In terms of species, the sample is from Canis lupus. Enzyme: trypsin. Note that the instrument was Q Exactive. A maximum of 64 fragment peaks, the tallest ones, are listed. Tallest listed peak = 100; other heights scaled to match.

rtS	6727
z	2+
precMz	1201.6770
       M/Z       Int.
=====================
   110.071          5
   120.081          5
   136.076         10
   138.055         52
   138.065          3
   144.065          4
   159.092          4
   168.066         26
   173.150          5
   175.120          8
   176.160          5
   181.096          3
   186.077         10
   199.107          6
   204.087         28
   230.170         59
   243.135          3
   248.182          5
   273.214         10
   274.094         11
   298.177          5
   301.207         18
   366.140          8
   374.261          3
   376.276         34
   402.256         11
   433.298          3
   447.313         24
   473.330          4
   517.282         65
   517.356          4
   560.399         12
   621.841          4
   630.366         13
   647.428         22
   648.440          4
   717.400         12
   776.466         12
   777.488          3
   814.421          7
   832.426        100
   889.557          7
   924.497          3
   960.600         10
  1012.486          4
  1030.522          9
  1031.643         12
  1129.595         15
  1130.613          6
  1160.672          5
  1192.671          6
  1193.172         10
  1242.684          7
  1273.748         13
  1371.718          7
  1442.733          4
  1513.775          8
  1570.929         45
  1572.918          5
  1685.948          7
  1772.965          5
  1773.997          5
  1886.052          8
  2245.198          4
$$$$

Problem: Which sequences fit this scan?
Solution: [TMT6plex]-ATDLSDPTVLEAALESLAK[TMT6plex], confident

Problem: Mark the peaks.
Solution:
181.10: int(PT-H2O)
199.11: int(PT)
230.17: intact tag
243.14: int(LE)
273.21: a1
298.18: int(PTV)
301.21: b1
374.26: a2
376.28: y1
402.26: b2
447.31: y2
517.28: b3
560.40: y3
630.37: b4
647.43: y4
717.40: b5
776.47: y5
814.42: b6-H2O
832.43: b6
889.56: y6
960.60: y7
1030.52: b8
1031.64: y8
1129.60: b9
1160.67: y9
1192.67: parent-H2O++
1193.17: parent-NH3++
1242.68: b10
1273.75: y10
1371.72: b11
1513.78: b13
1570.93: y13
1685.95: y14
1772.97: y15
1886.05: y16